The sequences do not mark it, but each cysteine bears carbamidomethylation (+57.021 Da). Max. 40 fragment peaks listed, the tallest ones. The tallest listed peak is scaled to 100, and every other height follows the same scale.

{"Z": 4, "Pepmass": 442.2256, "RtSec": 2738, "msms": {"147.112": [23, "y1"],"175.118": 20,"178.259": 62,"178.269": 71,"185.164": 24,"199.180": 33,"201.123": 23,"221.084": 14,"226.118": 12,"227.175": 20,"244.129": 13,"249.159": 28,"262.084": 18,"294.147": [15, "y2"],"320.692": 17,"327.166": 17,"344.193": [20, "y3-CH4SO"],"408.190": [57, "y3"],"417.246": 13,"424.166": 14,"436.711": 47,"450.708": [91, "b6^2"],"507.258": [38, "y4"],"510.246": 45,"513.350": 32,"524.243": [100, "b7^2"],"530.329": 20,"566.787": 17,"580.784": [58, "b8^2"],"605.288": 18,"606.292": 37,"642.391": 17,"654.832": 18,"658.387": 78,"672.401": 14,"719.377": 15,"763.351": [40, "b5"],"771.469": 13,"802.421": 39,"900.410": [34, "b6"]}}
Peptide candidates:
- YREWQHFLVVNM(+15.99)K (0.99)
Mods: oxidation on M12
Formula: C82H120N22O20S
Precursor error: -2.1 ppm
Share of listed intensity explained: 37%
Backbone bonds with an ion: 8 of 12
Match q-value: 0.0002
Measured neutral mass: 1764.873 Da

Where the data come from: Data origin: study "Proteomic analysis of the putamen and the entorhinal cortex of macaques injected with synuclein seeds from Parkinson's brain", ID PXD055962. Protease for the digest: trypsin. Instrument: Orbitrap Fusion Lumos (fragmentation by HCD).